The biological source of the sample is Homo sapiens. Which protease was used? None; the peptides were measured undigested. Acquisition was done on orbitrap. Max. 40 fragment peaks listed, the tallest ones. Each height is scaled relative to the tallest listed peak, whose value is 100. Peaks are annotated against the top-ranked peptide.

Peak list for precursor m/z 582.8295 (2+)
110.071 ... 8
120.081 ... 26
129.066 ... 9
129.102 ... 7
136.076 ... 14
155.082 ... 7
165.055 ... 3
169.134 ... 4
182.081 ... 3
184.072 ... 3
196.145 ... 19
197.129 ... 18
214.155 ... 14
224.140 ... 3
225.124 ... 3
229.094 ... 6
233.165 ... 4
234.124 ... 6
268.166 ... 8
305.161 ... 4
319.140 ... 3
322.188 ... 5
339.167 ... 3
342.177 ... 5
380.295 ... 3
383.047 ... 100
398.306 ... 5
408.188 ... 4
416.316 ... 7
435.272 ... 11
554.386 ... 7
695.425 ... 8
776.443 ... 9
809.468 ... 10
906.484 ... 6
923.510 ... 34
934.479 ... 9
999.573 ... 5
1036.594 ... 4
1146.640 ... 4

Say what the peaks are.
imm. F = 120.081, a2 = 214.155, b2-H2O = 224.140, b2-NH3 = 225.124, y2-NH3 = 305.161, y2 = 322.188, b3-NH3 = 339.167, INN internal = 342.177, y3 = 435.272, y5 = 695.425, y6 = 809.468, y7-NH3 = 906.484, y7 = 923.510, b8 = 999.573, y8 = 1036.594

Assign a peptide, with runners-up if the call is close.
QINNIFLRF - 99%